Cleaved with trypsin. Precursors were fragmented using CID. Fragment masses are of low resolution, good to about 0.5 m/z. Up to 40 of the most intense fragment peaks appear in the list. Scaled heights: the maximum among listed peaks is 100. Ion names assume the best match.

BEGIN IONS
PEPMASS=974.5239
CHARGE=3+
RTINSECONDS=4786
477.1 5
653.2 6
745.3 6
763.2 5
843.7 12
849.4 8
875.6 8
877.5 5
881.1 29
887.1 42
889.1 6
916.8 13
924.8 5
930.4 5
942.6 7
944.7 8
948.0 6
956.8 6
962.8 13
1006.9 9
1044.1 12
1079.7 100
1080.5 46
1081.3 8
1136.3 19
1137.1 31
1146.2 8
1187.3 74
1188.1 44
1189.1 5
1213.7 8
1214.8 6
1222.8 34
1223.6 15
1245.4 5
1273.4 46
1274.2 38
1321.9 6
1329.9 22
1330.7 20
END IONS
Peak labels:
477.1 → b4
653.2 → y6
745.3 → b7-H2O
887.1 → y26+++
1079.7 → y21++
1136.3 → y22++
1187.3 → y23++
1213.7 → y24-H2O++
1222.8 → y24++
1273.4 → y25++
1329.9 → y26++
First choice: YVITATNPAGSFVAYATVNVLDKPGPVR via the M+1 peak
Assignment confidence: 85%
Alternatives: something unlisted, 15%
Mods: none
Theoretical neutral mass: 2919.5494 Da
Bond coverage: 7 of 27